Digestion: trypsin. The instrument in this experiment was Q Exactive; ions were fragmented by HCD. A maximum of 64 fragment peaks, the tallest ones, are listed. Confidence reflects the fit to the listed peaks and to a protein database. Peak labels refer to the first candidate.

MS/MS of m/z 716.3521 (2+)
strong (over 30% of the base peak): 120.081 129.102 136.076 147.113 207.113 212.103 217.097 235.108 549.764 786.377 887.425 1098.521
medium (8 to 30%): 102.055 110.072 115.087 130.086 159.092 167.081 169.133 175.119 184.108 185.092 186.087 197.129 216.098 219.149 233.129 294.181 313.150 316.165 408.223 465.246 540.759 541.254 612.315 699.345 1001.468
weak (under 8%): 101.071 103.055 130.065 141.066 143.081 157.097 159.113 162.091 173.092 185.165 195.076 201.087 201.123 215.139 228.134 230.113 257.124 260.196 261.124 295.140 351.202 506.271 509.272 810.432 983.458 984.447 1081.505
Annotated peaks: 147.113 -> y1, 294.181 -> y2, 351.202 -> y3, 408.223 -> y4, 465.246 -> y5, 612.315 -> y6, 699.345 -> y7, 786.377 -> y8, 887.425 -> y9, 1001.468 -> y10, 1098.521 -> y11, 549.764 -> y11++, 235.108 -> b2, 1081.505 -> b11, 129.102 -> y1-H2O, 130.086 -> y1-NH3, 983.458 -> y10-H2O, 984.447 -> y10-NH3, 540.759 -> y11-H2O++, 541.254 -> y11-NH3++, 217.097 -> b2-H2O, 316.165 -> b3-H2O, 207.113 -> a2, 169.133 -> VP-CO internal, 184.108 -> PN-CO internal, 197.129 -> VP internal, 212.103 -> PN internal, 216.098 -> NT internal, 295.140 -> PNT-H2O internal, 313.150 -> PNT internal, 120.081 -> immonium F
Top candidate: FSVPNTSSFGGGFK
Probability: 99%
Close rivals: none close
PTMs: none
Formula: C66H94N16O20
Calculated mass: 1430.6830 Da
Precursor mass error: +4.6 ppm
Intensity explained: 74%
Bond coverage: 12 of 13
Neutral mass: 1430.690 Da